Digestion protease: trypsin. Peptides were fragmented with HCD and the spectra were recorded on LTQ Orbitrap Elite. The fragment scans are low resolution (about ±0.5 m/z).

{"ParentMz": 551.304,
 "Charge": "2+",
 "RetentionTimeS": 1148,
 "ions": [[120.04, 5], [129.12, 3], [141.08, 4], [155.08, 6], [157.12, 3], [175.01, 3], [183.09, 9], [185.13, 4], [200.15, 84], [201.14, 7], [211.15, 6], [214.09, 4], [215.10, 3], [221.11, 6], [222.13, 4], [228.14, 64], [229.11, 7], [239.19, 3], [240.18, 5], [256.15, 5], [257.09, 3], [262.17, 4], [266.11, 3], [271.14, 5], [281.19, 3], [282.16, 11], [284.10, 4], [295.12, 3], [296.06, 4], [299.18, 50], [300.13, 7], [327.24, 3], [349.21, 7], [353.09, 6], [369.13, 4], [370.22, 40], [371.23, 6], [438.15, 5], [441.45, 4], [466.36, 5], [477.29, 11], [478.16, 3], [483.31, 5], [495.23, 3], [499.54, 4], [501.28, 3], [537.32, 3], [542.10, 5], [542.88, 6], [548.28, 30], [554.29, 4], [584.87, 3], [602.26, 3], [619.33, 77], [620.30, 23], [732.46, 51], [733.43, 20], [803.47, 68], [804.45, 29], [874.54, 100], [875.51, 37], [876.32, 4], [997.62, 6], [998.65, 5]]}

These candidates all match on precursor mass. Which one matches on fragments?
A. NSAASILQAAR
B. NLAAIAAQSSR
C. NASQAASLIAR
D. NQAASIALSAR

Selected: B, NLAAIAAQSSR. Match counts for b and y ions: 1 for A, 15 for B, 2 for C and 2 for D.

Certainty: 99%
Peak identities: y1-H2O 157.12, a2 200.15, b2-NH3 211.15, b2 228.14, y2 262.17, a3 271.14, b3-H2O 281.19, b3-NH3 282.16, b3 299.18, y3 349.21, b4 370.22, b4 iso1 371.23, b5-NH3 466.36, y4 477.29, y4 iso1 478.16, b5 483.31, b6-NH3 537.32, y5 548.28, b6 554.29, y6-NH3 602.26, y6 619.33, y6 iso1 620.30, y7 732.46, y7 iso1 733.43, y8 803.47, y8 iso1 804.45, y9 874.54, y9 iso1 875.51